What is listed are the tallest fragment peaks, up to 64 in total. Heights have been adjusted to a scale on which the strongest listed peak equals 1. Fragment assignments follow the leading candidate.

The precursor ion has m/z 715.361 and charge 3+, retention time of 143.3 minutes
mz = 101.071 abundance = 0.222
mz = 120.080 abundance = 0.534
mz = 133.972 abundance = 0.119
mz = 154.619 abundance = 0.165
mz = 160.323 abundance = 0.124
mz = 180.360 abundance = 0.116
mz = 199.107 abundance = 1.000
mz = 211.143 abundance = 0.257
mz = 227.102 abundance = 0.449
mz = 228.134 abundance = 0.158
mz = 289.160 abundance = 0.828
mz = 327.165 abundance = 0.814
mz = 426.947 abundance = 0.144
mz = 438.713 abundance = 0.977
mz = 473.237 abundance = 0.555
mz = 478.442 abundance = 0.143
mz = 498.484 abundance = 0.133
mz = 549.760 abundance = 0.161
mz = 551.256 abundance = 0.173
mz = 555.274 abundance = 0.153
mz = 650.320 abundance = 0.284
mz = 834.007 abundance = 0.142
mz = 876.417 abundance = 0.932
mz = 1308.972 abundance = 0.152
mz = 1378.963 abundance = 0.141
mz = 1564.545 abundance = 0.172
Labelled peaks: y2 +NR 289.160, y4 +FD 551.256, y5 +V 650.320, y7 +PE 876.417, y7²⁺ 438.713, b2 +(ac)-GV 199.107, b3 +Q 327.165, b5 +LD 555.274, int PL 211.143, int PE 227.102, int VQ 228.134, int PLFD 473.237, imm. Q 101.071, imm. F 120.080
Leading candidate: (ac)-GVQLDQPLFDLPEVFDNR (0.90)
Modifications: acetylation on the N-terminus
Molecular formula: C97H146N24O31
Calculated mass: 2143.0586 Da
Share of listed intensity explained: 81%
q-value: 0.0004
Species: Brugia malayi
Observed mass: 2143.061 Da

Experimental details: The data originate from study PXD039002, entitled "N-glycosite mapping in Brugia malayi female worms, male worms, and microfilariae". The biological material was derived from Brugia malayi. The sample: material: whole worms; time: adult female; treatment: PNGase F deglycosylation in 18O water; extract: total tryptic peptides (no enrichment). For digestion, trypsin was used. Instrument = Q Exactive; fragmentation = HCD.